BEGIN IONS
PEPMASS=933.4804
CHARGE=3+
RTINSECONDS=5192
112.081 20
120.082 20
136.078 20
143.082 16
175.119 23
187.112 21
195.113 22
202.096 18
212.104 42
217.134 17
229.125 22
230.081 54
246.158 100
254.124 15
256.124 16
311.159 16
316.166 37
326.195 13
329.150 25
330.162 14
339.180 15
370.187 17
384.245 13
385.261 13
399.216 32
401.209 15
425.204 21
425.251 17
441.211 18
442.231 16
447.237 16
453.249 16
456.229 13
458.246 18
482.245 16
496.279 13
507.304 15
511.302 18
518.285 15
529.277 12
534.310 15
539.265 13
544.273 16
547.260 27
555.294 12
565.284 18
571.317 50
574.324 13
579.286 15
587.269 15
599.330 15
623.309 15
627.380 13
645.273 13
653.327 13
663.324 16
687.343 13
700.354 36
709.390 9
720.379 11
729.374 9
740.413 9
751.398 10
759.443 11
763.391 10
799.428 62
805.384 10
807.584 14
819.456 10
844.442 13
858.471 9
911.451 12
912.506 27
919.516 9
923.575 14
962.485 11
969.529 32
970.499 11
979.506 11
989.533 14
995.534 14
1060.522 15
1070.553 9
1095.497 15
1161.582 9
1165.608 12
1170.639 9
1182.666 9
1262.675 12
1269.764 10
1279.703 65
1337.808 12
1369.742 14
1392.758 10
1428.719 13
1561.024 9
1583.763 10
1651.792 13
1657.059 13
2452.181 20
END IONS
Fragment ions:
175.12,y1 +R
246.16,y2 +A
571.32,y5 +LPD
700.35,y6 +E
799.43,y7 +V
912.51,y8 +L
969.53,y9 +G
1182.67,y11 +NV
1279.70,y12 +P
230.08,b2 +ND
329.15,b3 +V
442.23,b4 +L
441.21,y4-NH3
1165.61,y11-NH3
1262.68,y12-NH3
425.20,b4-NH3
316.17,int(PFA)
120.08,immonium F
136.08,immonium Y
Plausible peptides:
#1 NDVLAANYPFATIEPNVGLVELPDAR | fairly high
Theoretical neutral mass: 2797.4287 Da
Error: -3.3 ppm
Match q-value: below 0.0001
Observed mass: 2797.419 Da

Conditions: Sample organism: Corynebacterium glutamicum ATCC 13032. The sample: strain: ATCC 13032; genotype: wild type; material: cells; medium: glucose minimal medium; time: late exponential phase; treatment: regular iron; dose: 36 µM iron. Digest: trypsin. Instrument | TripleTOF 6600.